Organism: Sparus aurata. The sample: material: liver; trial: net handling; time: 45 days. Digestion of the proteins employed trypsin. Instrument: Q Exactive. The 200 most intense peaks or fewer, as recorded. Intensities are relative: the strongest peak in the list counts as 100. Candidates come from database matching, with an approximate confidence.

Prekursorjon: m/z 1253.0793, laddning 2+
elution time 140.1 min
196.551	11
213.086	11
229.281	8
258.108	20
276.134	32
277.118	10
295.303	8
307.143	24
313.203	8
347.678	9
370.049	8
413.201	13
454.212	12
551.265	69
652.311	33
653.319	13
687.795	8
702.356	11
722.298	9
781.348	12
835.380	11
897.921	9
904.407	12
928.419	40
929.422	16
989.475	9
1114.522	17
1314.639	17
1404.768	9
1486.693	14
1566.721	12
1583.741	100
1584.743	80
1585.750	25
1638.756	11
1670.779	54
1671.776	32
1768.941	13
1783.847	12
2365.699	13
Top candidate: FQESETLSPGDSLSVFETPFC[+57.0215]K
P(correct): 99%
Mods: carbamidomethylation on C21
Chemical formula: C111H165N25O39S
Theoretical neutral mass: 2504.1417 Da
Mass error: +0.9 ppm
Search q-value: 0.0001
Protein's organism: Sparus aurata
Neutral mass: 2504.144 Da
Order taken from the database: F1-Q2, E3-T6, G10-D11, S12-L13, S14-V15, C21-K22
What each peak is: y2 at 307.143, y3 at 454.212, y4 at 551.265, y5 at 652.311, y6 at 781.348, y7 at 928.419, y9 at 1114.522, y11 at 1314.639, y13 at 1486.693, y14 at 1583.741, y15 at 1670.779, y16 at 1783.847, b2 at 276.134, b6 at 722.298, b7 at 835.380, y14-NH3 at 1566.721, b8-H2O at 904.407, int. QE at 258.108, int. FE at 277.118, y5+i at 653.319, y7+i at 929.422, y14+i at 1584.743, y14+2i at 1585.750, y15+i at 1671.776